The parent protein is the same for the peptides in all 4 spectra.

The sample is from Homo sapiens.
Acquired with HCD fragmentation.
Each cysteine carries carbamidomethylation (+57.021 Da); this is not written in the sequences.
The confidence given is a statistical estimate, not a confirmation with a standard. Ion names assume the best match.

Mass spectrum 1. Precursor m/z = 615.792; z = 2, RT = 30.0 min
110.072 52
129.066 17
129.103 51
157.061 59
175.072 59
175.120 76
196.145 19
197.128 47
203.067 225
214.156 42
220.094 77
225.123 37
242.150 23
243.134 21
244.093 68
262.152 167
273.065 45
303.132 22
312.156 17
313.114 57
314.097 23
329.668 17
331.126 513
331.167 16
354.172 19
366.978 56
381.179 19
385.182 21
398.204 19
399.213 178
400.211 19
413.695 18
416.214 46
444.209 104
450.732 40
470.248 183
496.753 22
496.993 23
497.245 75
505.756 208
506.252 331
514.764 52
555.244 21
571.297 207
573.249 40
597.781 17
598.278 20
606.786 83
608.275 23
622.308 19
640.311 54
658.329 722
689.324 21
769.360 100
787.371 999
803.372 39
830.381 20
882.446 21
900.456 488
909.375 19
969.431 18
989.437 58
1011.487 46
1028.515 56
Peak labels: y1 +R (175.12); y2 +S (262.15); y3 +H (399.21); y4 +A (470.25); y5 +T (571.30); y6 +S (658.33); y6(2+) (329.67); y7 +E (787.37); y8 +L (900.46); y8(2+) (450.73); y9 +Q (1028.52); y9(2+) (514.76); b2 +SD (203.07); b3 +Q (331.13); b4 +L (444.21); b5 +E (573.25); b9 (969.43); y7-H2O (769.36); y7-H2O(2+) (385.18); y8-H2O (882.45); y9-NH3 (1011.49); y9-H2O(2+) (505.76); y9-NH3(2+) (506.25); b3-H2O (313.11); b3-NH3 (314.10); b5-H2O (555.24); a2 (175.07); a3 (303.13); a4 (416.21); precursor-H2O(2+) (606.79); internal-QL-CO (214.16); internal-LE-H2O (225.12); internal-QL (242.15); internal-LE (243.13); internal-DQ (244.09); imm(H) (110.07)
Candidates:
1. SDQLESTAHSR [0.99]

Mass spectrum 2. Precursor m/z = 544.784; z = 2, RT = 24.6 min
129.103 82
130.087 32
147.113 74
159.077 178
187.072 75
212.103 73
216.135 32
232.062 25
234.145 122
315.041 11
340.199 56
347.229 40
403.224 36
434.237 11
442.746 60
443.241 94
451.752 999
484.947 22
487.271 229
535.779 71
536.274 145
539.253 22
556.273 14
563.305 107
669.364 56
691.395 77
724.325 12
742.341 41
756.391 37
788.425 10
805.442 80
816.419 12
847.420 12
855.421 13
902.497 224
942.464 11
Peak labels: y1 +K (147.11); y2 +S (234.15); y3 +I (347.23); y5 +SE (563.31); y6 +K (691.40); y7 +N (805.44); y7(2+) (403.22); y8 +P (902.50); y8(2+) (451.75); y9(2+) +A (487.27); b2 +DA (187.07); b7 (742.34); b8 +I (855.42); b9 +S (942.46); y1-H2O (129.10); y1-NH3 (130.09); y2-H2O (216.14); y8-H2O(2+) (442.75); y8-NH3(2+) (443.24); b7-H2O (724.33); a2 (159.08); precursor-H2O(2+) (535.78); precursor-NH3(2+) (536.27); internal-PN (212.10); internal-PNK (340.20); internal-PNKSE (556.27)
Candidates:
1. DAPNKSEISK [0.99]

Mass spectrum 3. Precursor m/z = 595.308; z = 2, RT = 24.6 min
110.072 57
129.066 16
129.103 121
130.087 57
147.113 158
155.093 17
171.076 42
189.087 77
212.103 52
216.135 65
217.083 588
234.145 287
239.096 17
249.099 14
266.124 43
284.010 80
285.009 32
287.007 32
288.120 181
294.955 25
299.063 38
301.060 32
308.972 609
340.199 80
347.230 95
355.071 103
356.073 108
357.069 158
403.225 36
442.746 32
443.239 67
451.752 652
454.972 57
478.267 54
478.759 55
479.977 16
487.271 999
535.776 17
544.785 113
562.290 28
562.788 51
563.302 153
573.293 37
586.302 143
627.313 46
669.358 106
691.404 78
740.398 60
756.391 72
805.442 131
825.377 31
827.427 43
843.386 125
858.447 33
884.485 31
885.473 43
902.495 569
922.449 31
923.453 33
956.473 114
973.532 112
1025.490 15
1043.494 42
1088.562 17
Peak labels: y1 +K (147.11); y2 +S (234.15); y3 +I (347.23); y5 +SE (563.30); y6 +K (691.40); y7 +N (805.44); y7(2+) (403.23); y8 +P (902.50); y8(2+) (451.75); y9 +A (973.53); y9(2+) (487.27); y10 +D (1088.56); y10(2+) (544.79); b2 +TD (217.08); b3 +A (288.12); b6 +PNK (627.31); b8 +SE (843.39); b9 +I (956.47); b10 +S (1043.49); y1-H2O (129.10); y1-NH3 (130.09); y2-H2O (216.14); y8-H2O (884.49); y8-NH3 (885.47); y8-H2O(2+) (442.75); y8-NH3(2+) (443.24); y9-H2O(2+) (478.27); y9-NH3(2+) (478.76); y10-H2O(2+) (535.78); b8-H2O (825.38); b10-H2O (1025.49); a2 (189.09); precursor-H2O(2+) (586.30); internal-PN (212.10); internal-PNK (340.20); internal-PNKSEI (669.36)
Candidates:
1. TDAPNKSEISK [0.99]

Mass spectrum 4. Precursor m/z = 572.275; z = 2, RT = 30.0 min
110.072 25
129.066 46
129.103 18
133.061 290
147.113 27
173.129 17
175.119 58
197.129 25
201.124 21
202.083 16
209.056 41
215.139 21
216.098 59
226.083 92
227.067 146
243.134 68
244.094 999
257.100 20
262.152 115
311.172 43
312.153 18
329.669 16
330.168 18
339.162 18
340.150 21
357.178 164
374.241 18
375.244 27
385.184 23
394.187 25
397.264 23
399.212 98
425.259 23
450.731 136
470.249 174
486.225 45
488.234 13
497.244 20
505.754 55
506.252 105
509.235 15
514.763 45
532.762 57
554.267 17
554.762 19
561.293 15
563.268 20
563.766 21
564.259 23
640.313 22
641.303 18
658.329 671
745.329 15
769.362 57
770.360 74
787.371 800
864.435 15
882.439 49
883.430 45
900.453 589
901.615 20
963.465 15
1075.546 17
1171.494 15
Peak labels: y1 +R (175.12); y2 +S (262.15); y3 +H (399.21); y4 +A (470.25); y6 +ST (658.33); y6(2+) (329.67); y7 +E (787.37); y7(2+) (394.19); y8 +L (900.45); y8(2+) (450.73); y9(2+) +Q (514.76); b2 +DQ (244.09); b3 +L (357.18); b4 +E (486.23); y5-NH3 (554.27); y6-H2O (640.31); y6-NH3 (641.30); y7-H2O (769.36); y7-H2O(2+) (385.18); y8-H2O (882.44); y8-NH3 (883.43); y9-H2O(2+) (505.75); y9-NH3(2+) (506.25); b2-H2O (226.08); b2-NH3 (227.07); b3-NH3 (340.15); a2 (216.10); precursor-H2O(2+) (563.27); precursor-NH3(2+) (563.77); internal-LE-CO (215.14); internal-LE (243.13); internal-LES (330.17); imm(H) (110.07)
Candidates:
1. DQLESTAHSR [0.99]

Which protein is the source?
C-Jun-amino-terminal kinase-interacting protein 4 (SPAG9, O60271).

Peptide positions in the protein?
SDQLESTAHSR (185-195), DQLESTAHSR (186-195), TDAPNKSEISK (305-315), DAPNKSEISK (306-315).

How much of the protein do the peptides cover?
2% of the protein: 22 of 1321 residues.